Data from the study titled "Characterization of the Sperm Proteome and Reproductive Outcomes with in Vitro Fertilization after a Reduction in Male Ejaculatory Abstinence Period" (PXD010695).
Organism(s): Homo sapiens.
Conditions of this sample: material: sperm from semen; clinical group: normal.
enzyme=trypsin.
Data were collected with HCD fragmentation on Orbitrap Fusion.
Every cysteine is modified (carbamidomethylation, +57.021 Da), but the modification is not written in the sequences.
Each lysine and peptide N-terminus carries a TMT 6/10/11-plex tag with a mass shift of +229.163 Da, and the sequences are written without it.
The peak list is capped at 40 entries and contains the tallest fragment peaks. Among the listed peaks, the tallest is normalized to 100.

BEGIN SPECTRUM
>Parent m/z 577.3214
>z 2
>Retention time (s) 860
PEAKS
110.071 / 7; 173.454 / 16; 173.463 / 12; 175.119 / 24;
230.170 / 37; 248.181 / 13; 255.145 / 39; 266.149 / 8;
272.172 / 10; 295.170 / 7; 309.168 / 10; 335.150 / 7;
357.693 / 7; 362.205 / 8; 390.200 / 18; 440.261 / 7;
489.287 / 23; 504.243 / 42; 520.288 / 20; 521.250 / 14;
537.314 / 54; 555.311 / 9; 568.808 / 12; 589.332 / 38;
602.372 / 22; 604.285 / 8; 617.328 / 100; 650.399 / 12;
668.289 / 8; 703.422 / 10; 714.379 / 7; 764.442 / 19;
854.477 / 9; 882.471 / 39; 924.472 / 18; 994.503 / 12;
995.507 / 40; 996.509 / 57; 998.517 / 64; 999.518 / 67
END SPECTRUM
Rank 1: CNIPPAPR, probability 0.99
Mods: only the fixed ones
Chemical formula: C47[13C]4H85N14[15N]O13S
Monoisotopic mass: 1152.6277 Da
Precursor mass error: +0.5 ppm
Source protein: Cullin-3 (CUL3, Q13618)
Location: 522-529
Residues whose order the peaks leave open: P5-A6
Assigned peaks: 175.119 y1; 230.170 intact tag; 255.145 y2-17; 266.149 int(PPA); 272.172 y2; 362.205 a1; 390.200 b1; 440.261 y4; 504.243 b2; 520.288 y5-17; 537.314 y5; 568.808 precursor-17^2; 589.332 a3; 617.328 b3; 650.399 y6; 714.379 b4; 764.442 y7; 854.477 a6; 882.471 b6